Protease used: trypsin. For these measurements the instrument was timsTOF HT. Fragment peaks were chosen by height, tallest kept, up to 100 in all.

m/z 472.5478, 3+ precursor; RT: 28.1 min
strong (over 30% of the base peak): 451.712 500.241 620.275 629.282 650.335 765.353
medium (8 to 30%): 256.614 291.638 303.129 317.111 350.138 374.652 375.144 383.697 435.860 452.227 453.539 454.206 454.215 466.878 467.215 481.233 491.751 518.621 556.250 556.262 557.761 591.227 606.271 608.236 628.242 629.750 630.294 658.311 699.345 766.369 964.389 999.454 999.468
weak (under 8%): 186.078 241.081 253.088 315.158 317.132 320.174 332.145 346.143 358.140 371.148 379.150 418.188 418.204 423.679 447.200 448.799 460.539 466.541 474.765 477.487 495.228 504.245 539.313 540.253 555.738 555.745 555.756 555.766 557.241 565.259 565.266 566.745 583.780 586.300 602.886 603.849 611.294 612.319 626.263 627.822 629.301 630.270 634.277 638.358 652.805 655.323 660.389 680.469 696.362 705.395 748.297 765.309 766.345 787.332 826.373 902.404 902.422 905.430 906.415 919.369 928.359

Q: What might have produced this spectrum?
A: GTEEPHDPVC[Carbamidomethyl]FK, 99%

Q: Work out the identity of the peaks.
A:
b(6)-H2O^2+ 317.132
b(7)-H2O^2+ 374.652
internal PHDP 447.200
y(7)^2+ 451.712
y(11)^3+ 453.539
y(3) 454.215
parent-H2O^3+ 466.541
parent-NH3^3+ 466.878
parent-NH3^3+ isotope 467.215
y(8)^2+ 500.241
y(9)-H2O^2+ 555.756
y(9)-NH3^2+ 556.250
y(10)-H2O^2+ 620.275
b(11)-H2O^2+ 626.263
y(10)^2+ 629.282
y(5) 650.335
b(7)-H2O 748.297
y(6) 765.353
y(7) 902.422
y(8) 999.468